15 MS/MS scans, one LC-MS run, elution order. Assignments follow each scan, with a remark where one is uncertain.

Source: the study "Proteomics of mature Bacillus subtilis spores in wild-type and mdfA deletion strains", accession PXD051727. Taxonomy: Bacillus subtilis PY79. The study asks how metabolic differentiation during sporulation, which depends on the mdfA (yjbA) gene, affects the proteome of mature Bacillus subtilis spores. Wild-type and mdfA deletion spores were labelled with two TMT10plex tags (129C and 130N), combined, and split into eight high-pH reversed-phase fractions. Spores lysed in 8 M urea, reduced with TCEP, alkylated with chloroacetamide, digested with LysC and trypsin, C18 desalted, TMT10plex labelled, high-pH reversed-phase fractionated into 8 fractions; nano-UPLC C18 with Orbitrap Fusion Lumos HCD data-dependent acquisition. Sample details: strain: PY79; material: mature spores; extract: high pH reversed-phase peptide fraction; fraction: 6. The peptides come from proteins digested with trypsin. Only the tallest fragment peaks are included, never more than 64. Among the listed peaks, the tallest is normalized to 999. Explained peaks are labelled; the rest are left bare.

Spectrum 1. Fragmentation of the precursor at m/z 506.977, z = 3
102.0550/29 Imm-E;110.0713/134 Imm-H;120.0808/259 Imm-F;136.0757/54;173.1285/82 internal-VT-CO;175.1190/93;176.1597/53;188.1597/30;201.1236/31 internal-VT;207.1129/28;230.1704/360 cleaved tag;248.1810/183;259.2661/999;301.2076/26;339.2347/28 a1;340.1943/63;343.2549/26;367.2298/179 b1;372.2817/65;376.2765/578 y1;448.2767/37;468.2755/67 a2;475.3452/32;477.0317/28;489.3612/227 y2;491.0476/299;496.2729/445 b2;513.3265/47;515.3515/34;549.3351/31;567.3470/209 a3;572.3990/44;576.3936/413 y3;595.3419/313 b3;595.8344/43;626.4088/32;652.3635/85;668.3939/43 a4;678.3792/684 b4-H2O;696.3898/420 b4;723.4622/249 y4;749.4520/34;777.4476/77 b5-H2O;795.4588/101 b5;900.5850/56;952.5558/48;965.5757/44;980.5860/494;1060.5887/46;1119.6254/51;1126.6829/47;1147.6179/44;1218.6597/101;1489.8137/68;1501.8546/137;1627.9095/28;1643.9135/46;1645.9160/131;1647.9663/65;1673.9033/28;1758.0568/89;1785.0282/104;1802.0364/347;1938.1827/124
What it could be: {"(+229.16)-HEVTVFSIK(+229.16) via the M+1 peak": "99%"}
Mods: a TMT 6/10/11-plex tag on the N-terminus and a TMT 6/10/11-plex tag on K9

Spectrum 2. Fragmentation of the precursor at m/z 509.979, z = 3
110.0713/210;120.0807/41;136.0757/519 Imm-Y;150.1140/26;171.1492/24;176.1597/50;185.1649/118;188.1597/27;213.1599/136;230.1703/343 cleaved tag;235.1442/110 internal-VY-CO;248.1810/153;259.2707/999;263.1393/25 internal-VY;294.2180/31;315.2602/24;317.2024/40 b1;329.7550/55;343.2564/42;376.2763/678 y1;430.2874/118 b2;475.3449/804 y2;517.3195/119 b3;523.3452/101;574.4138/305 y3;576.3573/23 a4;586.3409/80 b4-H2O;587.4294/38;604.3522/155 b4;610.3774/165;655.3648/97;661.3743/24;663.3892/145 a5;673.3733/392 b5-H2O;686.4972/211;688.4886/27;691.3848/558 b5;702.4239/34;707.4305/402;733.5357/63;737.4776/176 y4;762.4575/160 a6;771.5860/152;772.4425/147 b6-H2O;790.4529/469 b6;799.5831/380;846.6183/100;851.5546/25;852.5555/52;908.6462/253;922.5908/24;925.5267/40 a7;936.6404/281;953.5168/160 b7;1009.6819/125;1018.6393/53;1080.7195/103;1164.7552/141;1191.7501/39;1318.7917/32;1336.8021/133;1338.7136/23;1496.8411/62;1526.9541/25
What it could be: {"(+229.16)-SLSSSVYVVK(+229.16) via the M+1 peak": "99%"}
Mods: a TMT 6/10/11-plex tag on the N-terminus and a TMT 6/10/11-plex tag on K10

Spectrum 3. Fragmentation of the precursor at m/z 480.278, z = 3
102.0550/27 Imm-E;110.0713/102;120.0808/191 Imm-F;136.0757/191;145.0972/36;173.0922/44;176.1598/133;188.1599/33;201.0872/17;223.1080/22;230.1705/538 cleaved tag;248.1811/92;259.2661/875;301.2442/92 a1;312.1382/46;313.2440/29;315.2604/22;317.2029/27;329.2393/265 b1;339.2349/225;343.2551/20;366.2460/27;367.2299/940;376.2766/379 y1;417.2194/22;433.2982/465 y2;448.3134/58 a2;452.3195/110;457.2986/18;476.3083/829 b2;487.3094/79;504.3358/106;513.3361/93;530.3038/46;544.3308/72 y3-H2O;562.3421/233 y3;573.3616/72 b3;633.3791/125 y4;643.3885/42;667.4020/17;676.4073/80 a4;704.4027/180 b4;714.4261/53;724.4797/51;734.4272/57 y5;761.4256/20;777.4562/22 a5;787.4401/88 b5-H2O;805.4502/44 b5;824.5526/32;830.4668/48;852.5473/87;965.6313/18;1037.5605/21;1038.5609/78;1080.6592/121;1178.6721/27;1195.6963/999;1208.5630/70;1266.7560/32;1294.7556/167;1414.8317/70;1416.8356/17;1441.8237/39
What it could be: {"(+229.16)-VFPMTAEGK(+229.16) via the M+1 peak": "99%"}
Mods: a TMT 6/10/11-plex tag on the N-terminus and a TMT 6/10/11-plex tag on K9

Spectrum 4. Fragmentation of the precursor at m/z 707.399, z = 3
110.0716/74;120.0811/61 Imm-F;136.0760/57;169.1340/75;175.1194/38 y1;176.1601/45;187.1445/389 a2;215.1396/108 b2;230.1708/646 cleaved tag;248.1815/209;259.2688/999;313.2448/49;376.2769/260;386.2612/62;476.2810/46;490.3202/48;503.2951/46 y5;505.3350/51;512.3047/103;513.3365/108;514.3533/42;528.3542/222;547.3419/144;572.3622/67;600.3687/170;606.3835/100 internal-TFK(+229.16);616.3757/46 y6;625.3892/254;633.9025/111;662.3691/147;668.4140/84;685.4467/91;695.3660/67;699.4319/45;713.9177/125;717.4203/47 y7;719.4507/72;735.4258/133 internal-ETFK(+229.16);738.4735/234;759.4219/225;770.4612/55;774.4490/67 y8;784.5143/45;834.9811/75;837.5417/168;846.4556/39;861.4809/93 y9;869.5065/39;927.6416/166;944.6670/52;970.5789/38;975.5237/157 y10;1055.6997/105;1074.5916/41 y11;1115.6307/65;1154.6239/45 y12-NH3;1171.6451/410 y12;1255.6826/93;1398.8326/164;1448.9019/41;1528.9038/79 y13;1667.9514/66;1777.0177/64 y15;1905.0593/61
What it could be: {"TLETFK(+229.16)PVNSGTLASLGR": "99%"}
Mods: a TMT 6/10/11-plex tag on K6
Apparently also in the isolation window: (+229.16)-GPQIIVYDASM(+15.99)VSHK(+229.16)/3 at m/z 707.06, with y1 376.2769, b3 512.3047, y2 513.3365, y3 600.3687, b4 625.3892, y4 699.4319, b5 738.4735, b6 837.5417, b8 1115.6307

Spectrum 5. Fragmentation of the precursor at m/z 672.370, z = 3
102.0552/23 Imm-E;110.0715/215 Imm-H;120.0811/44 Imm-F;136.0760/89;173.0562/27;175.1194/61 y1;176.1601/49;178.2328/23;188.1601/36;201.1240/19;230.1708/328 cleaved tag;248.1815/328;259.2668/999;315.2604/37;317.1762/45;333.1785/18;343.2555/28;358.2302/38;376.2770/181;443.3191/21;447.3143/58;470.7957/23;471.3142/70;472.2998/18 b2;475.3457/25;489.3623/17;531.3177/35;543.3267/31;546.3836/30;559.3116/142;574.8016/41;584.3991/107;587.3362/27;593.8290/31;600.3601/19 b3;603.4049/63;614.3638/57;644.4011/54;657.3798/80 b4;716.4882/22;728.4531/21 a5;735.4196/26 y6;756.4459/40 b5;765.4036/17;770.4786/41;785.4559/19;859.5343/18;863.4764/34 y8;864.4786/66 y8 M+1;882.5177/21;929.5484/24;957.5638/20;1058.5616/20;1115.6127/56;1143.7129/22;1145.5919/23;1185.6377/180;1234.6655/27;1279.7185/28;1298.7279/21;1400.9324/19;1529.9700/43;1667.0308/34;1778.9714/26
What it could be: {"(+229.16)-ELQGVLSGHGAFVQSVR via the M+2 peak": "60%"}

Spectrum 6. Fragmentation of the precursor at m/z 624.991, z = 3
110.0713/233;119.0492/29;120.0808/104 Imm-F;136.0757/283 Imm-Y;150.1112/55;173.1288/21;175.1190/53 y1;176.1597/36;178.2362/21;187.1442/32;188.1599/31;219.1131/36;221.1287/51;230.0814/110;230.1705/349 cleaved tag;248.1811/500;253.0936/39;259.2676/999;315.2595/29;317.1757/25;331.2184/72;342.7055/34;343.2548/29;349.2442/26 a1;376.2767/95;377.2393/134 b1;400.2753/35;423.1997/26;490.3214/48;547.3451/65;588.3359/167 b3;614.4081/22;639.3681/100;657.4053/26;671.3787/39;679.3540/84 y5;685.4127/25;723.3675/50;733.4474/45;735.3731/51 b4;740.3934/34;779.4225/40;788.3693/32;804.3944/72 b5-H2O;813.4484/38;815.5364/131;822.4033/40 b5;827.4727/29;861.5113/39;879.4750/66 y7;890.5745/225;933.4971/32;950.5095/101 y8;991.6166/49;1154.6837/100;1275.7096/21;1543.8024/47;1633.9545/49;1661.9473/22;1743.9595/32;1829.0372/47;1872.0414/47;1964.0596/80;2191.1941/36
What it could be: {"(+229.16)-FPNM(+15.99)SVATVYNNLR via the M+2 peak": "90%"}
Mods: a TMT 6/10/11-plex tag on the N-terminus and oxidation on M4

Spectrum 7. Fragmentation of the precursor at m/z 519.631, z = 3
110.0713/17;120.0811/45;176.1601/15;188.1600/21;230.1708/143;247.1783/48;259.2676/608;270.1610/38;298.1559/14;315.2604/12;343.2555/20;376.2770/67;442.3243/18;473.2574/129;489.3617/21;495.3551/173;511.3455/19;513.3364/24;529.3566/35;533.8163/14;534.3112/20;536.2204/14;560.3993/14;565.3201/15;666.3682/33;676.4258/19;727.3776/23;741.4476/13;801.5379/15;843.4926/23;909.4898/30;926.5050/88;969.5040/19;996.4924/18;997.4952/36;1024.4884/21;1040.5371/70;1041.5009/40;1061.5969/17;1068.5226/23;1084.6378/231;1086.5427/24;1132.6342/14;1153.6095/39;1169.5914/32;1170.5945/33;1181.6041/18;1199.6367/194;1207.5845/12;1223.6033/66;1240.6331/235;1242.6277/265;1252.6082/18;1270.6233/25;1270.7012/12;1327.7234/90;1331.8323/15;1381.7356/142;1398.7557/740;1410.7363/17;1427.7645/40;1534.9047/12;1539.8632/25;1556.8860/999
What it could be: no reliable match

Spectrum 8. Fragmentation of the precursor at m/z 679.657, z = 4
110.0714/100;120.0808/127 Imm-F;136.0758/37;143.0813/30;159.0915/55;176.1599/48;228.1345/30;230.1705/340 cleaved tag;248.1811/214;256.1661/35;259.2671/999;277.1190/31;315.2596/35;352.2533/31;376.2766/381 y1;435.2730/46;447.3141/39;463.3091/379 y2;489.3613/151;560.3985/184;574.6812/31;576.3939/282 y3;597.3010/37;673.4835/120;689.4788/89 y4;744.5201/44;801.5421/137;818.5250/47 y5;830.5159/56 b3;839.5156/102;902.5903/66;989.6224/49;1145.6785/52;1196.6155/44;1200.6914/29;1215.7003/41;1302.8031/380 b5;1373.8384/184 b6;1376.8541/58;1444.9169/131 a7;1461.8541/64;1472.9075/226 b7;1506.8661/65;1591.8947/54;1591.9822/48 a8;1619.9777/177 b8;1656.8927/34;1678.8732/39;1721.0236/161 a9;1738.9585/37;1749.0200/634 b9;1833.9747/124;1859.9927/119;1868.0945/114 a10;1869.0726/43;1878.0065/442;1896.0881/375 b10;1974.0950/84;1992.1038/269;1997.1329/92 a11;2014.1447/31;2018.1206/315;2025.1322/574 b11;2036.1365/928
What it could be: {"(+229.16)-QK(+229.16)DK(+229.16)DAVFEFEILSK(+229.16) via the M+2 peak": "99%"}
Mods: a TMT 6/10/11-plex tag on the N-terminus, a TMT 6/10/11-plex tag on K2, a TMT 6/10/11-plex tag on K4 and a TMT 6/10/11-plex tag on K15

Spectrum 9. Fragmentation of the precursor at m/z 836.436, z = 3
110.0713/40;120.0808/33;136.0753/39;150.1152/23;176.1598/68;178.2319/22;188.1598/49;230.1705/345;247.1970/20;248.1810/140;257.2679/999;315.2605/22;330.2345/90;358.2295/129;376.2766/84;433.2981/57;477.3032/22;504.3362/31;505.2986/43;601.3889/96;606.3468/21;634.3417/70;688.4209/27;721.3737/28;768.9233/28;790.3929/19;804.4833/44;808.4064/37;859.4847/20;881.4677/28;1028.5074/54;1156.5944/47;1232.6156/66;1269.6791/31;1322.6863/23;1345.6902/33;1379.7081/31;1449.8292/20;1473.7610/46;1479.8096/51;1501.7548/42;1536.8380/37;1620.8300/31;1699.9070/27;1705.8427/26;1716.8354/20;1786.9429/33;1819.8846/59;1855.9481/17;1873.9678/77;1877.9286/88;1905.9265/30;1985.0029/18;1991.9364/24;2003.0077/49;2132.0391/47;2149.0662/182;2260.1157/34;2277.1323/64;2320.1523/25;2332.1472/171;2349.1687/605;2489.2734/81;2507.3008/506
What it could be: unknown

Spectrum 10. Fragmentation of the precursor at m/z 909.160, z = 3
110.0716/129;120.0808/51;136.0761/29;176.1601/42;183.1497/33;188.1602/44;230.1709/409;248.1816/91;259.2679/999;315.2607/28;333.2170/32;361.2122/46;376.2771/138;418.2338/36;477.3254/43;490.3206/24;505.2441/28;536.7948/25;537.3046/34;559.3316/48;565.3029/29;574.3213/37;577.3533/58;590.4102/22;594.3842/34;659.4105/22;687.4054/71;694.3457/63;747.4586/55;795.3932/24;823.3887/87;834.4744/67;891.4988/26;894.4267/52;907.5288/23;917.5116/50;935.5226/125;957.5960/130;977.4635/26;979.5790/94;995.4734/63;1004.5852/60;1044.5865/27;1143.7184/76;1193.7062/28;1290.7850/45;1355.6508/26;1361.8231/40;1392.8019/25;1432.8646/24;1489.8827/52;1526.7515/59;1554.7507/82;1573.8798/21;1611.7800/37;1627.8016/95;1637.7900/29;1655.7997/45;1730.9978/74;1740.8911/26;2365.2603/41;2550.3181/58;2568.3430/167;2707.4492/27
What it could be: no reliable match

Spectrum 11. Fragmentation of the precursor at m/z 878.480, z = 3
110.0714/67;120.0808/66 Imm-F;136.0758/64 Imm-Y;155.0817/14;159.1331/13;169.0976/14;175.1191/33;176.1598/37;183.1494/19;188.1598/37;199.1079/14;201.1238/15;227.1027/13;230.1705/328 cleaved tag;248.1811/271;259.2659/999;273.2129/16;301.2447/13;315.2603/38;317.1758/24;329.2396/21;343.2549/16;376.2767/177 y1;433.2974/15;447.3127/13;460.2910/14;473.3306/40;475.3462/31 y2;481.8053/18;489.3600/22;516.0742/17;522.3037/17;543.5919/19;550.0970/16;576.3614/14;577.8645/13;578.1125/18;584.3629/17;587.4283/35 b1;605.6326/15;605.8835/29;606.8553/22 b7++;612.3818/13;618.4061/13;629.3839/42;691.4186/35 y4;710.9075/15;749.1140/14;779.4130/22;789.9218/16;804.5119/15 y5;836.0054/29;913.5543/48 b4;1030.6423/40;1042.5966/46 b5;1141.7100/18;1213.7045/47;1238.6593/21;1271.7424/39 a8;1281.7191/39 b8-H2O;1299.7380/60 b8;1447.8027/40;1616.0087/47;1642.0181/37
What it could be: {"(+229.16)-K(+229.16)PNDELGSFMYSLSEVK(+229.16) via the M+2 peak": "99%"}
Mods: a TMT 6/10/11-plex tag on the N-terminus, a TMT 6/10/11-plex tag on K1 and a TMT 6/10/11-plex tag on K17

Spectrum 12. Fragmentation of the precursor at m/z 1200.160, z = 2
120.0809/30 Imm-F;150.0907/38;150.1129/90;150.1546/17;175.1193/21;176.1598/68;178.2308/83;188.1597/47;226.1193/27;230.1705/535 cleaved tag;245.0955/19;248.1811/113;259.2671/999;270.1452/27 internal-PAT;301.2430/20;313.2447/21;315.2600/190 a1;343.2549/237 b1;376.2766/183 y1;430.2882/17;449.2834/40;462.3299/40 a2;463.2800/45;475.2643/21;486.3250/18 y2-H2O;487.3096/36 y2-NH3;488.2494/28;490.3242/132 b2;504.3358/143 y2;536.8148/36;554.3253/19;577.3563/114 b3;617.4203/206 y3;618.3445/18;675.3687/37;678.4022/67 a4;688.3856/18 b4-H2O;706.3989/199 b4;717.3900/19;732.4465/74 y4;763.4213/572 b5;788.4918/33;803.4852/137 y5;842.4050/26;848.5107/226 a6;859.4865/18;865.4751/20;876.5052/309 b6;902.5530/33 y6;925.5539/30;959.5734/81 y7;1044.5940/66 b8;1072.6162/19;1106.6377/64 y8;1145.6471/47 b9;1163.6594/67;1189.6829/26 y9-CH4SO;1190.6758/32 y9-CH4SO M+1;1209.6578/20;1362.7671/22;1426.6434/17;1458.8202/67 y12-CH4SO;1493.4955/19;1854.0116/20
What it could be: {"(+229.16)-IFSEGLPATM(+15.99)FGVADIQK(+229.16) via the M+1 peak": "99%"}
Mods: a TMT 6/10/11-plex tag on the N-terminus, oxidation on M10 and a TMT 6/10/11-plex tag on K18

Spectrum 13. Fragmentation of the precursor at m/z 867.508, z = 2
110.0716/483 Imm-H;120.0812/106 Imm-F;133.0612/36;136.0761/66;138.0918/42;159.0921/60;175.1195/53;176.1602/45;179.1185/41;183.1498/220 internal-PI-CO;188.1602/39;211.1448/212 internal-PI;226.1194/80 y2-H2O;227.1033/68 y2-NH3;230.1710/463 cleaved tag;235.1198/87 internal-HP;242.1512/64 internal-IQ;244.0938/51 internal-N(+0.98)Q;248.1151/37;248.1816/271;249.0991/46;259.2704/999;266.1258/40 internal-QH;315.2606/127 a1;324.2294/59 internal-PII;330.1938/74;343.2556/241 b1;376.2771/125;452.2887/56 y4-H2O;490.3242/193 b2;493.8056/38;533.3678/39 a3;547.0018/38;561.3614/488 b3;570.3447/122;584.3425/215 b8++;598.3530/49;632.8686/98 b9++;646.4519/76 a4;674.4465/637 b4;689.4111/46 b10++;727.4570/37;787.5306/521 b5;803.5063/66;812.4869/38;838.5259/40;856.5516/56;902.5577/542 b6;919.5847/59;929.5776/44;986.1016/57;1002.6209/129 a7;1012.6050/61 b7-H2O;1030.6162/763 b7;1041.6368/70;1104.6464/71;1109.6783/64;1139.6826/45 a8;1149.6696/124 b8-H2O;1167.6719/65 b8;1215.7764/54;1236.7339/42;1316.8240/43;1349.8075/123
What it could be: {"(+229.16)-IFAILN(+0.98)QHPIIQP": "99%"}
Mods: a TMT 6/10/11-plex tag on the N-terminus and deamidation on N6

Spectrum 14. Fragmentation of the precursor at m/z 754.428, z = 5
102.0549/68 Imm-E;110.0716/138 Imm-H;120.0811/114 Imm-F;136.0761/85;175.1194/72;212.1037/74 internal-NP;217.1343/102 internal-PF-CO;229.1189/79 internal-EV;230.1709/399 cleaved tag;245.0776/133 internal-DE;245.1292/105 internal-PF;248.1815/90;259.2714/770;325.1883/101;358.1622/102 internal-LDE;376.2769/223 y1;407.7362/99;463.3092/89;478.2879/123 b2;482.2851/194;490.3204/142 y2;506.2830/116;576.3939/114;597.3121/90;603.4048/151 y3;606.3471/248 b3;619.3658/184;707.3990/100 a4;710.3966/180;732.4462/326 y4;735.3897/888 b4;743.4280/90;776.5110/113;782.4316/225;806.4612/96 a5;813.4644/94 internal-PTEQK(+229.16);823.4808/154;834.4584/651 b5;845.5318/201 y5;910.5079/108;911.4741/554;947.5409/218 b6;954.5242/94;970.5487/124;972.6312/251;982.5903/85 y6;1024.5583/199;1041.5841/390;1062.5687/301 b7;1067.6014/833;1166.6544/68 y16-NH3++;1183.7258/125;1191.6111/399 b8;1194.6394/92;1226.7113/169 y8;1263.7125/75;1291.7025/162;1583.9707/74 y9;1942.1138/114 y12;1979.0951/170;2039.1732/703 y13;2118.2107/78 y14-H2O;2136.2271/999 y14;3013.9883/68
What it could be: {"(+229.16)-TFQEVLDEILVNPPTEQK(+229.16)PFHIEINK(+229.16) via the M+2 peak": "95%"}
Mods: a TMT 6/10/11-plex tag on the N-terminus, a TMT 6/10/11-plex tag on K18 and a TMT 6/10/11-plex tag on K26

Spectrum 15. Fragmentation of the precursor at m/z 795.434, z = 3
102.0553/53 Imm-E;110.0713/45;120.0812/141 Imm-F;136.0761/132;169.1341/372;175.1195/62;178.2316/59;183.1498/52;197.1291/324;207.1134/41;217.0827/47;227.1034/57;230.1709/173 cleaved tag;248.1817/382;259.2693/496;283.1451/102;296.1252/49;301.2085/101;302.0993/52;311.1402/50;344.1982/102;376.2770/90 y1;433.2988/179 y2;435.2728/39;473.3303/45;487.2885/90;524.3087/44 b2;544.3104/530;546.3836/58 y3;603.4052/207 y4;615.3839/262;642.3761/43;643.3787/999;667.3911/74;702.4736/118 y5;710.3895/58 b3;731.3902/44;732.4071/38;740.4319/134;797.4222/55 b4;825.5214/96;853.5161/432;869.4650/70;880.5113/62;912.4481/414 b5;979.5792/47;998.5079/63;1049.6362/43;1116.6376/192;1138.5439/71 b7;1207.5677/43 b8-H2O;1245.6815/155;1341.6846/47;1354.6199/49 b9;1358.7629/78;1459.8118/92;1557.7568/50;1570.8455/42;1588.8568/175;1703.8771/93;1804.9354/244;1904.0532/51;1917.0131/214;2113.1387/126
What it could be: {"(+229.16)-FFWSDPESELTIVGLGK(+229.16) via the M+1 peak": "99%"}
Mods: a TMT 6/10/11-plex tag on the N-terminus and a TMT 6/10/11-plex tag on K17